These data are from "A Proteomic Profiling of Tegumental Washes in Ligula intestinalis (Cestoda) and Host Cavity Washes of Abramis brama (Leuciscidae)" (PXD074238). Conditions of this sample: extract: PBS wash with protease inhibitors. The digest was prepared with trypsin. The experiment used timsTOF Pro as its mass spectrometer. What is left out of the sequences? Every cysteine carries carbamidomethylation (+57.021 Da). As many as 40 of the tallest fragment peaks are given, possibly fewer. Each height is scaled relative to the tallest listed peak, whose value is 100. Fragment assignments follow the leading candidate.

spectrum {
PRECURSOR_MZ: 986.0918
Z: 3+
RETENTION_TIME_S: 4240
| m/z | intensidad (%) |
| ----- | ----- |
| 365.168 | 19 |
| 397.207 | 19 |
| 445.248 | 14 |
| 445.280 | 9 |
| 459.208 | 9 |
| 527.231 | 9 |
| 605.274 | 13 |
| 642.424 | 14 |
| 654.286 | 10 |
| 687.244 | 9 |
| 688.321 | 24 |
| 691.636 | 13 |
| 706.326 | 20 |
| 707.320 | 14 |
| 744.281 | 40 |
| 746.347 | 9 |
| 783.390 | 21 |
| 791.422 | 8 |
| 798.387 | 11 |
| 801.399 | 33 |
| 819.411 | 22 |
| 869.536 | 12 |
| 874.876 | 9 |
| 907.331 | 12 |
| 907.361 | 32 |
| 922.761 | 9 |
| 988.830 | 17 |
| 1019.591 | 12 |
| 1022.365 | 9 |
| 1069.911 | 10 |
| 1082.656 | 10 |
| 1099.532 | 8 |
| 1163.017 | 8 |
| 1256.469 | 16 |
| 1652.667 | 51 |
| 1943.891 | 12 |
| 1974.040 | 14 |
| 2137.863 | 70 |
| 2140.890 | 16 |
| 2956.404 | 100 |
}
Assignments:
* 527.231 = y4
* 744.281 = y6 +GC
* 907.331 = y7 +Y
* 1022.365 = y8 +D
* 1256.469 = y10 +YA
* 1652.667 = y14
* 2137.863 = y18
* 445.248 = b4
* 605.274 = b5 +C
* 706.326 = b6 +T
* 819.411 = b7 +I
* 688.321 = b6-H2O
* 801.399 = b7-H2O
* 397.207 = PALD internal
* 654.286 = PDSWPA internal
Hits:
1. AM[Oxidation]ILCTIPDSWPALDYADYGCYCGK, probability 90%
PTMs: oxidation on M2; Calculated monoisotopic mass: 2955.2588 Da; Precursor mass error: -1.8 ppm; Observed mass: 2955.254 Da